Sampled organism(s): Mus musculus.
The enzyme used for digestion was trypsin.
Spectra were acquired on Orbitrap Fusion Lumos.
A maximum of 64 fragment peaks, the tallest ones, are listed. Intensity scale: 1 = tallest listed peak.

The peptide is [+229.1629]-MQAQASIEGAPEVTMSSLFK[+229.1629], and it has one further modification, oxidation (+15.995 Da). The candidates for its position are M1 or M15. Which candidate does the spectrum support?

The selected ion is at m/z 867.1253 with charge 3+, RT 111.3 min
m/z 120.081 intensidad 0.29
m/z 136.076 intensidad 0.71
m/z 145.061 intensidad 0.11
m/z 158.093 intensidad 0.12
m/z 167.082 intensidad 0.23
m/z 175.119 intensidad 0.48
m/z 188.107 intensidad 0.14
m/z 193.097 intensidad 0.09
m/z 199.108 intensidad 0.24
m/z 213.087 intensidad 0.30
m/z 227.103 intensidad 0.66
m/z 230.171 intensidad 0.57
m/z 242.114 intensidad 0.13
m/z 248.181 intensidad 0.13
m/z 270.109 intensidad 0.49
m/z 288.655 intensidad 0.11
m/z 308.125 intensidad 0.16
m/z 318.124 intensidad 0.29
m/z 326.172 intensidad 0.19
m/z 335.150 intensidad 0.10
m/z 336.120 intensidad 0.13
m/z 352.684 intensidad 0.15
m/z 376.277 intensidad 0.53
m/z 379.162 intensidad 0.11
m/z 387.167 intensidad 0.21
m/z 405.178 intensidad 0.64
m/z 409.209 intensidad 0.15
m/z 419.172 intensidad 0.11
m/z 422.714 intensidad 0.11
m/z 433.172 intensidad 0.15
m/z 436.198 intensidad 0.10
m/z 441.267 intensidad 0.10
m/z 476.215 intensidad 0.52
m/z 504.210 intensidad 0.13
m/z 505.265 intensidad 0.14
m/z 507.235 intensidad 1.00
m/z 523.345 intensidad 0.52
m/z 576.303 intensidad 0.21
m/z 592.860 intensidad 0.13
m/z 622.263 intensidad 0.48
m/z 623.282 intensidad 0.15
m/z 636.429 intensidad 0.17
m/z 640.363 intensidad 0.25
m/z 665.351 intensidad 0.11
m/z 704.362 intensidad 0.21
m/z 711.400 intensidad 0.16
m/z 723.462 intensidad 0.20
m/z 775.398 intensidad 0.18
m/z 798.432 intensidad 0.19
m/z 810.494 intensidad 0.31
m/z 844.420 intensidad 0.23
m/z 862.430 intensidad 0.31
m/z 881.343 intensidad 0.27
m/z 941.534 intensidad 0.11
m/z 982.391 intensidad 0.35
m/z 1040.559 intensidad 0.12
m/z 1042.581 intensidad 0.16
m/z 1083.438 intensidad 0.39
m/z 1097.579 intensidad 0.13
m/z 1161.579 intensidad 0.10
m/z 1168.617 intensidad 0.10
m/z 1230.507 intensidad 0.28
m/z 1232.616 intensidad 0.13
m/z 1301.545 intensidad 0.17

[+229.1629]-M[+15.9949]QAQASIEGAPEVTMSSLFK[+229.1629], modified at M1. b3 at 576.303, b4 at 704.362 and b6 at 862.430 will fit M1 but will not fit M15.

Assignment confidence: firm
Peak labels: imm(F) = 120.081, tag ion = 230.171, int PEV = 326.172, y1 = 376.277, b2-CH4SO = 441.267, b2 = 505.265, y2 = 523.345, b3 = 576.303, y3 = 636.429, b4-CH4SO = 640.363, b4 = 704.362, b5-CH4SO = 711.400, y4 = 723.462, b5 = 775.398, b6-CH4SO = 798.432, y5 = 810.494, b6-H2O = 844.420, b6 = 862.430, y6 = 941.534, b8-CH4SO = 1040.559, y7 = 1042.581, b9-CH4SO = 1097.579, b9 = 1161.579, b10-CH4SO = 1168.617, b10 = 1232.616